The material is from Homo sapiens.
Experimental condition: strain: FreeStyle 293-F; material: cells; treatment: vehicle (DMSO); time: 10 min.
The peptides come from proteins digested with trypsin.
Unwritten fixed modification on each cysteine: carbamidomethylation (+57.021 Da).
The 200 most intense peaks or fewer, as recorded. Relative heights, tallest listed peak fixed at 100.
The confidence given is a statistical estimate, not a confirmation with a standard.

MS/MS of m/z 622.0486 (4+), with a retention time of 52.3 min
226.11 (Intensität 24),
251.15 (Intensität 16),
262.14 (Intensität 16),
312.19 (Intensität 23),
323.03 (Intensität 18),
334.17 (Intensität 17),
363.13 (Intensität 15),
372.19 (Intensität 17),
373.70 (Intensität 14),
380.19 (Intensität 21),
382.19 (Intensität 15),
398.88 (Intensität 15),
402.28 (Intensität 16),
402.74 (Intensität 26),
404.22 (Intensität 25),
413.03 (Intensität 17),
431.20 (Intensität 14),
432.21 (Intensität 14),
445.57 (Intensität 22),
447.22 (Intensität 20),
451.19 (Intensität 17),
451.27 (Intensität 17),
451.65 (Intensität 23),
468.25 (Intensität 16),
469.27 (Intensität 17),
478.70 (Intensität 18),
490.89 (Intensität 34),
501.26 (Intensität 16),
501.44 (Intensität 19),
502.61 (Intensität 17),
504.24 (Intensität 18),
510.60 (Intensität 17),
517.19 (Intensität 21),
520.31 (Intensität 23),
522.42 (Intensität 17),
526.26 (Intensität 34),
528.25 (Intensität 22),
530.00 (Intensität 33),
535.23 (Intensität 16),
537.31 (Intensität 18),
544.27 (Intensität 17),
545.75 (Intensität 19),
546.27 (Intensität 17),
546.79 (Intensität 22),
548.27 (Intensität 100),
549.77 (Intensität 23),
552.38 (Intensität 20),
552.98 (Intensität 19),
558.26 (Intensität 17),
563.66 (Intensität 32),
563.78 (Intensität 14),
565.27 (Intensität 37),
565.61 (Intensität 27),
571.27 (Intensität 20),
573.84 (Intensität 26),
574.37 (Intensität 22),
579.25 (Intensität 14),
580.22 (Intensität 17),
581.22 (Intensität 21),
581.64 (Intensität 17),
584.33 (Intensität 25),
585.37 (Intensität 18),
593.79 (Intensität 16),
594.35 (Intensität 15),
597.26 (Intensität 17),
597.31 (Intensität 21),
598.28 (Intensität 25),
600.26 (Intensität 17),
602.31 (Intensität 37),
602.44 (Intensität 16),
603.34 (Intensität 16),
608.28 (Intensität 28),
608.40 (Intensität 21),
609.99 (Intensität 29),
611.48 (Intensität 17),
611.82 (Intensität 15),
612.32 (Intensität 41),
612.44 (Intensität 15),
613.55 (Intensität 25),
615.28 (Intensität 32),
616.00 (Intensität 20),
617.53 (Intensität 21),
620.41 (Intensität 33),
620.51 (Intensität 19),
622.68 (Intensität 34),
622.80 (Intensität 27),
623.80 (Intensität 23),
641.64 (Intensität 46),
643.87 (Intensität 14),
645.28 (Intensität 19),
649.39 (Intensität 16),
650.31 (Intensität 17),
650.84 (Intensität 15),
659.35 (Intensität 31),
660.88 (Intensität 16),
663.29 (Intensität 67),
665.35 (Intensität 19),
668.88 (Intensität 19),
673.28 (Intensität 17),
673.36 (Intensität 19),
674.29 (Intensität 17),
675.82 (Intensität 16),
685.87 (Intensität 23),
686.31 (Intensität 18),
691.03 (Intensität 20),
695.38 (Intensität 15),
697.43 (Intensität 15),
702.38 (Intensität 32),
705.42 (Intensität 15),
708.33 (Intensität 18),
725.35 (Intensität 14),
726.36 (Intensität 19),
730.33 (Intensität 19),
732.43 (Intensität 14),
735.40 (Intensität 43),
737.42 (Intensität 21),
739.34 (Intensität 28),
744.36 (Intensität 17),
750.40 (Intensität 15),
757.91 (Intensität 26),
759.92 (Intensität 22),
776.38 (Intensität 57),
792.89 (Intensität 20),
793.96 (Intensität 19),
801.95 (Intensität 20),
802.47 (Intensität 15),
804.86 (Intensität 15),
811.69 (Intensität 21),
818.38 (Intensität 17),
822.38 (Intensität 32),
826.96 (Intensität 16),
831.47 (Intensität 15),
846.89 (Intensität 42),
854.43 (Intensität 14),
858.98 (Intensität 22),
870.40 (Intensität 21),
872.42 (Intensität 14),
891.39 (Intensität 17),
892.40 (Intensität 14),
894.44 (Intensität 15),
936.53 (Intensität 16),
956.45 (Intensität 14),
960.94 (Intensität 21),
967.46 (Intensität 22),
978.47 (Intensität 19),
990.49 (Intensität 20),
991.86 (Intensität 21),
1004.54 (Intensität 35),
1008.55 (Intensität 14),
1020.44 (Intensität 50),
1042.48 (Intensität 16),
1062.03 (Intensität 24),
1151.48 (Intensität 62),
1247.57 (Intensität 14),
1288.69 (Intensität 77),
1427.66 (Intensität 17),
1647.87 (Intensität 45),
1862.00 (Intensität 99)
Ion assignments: 262.14 = y2 +DK, 447.22 = y4 +NA, 548.27 = y5 +T, 663.29 = y6 +D, 776.38 = y7 +L, 891.39 = y8 +D, 1020.44 = y9 +E, 1151.48 = y10 +M, 822.38 = y14++, 372.19 = b3 +ENK, 615.28 = b5 +NE, 445.57 = b11+++, 645.28 = y6-H2O, 597.26 = b5-H2O, 725.35 = b6-H2O, 602.31 = b10-H2O++, 659.35 = b11-NH3++, 846.89 = b14-NH3++, 960.94 = b16-NH3++, 380.19 = internal-IEH, 892.40 = y8 isotope
Suggested sequence: ENKNEKVIEHIMEDLDTNADK
Assignment confidence: very strong
Molecular formula: C103H169N29O40S
Precursor mass error: -6.0 ppm
Protein match: Protein S100-A9 (S100A9, P06702)
Residues: 52-72
Taxon: Homo sapiens
Precursor neutral mass: 2484.165 Da
Residues whose order the peaks leave open: E1-K3, N4-E5, K6-V7, I8-I11, N18-A19, D20-K21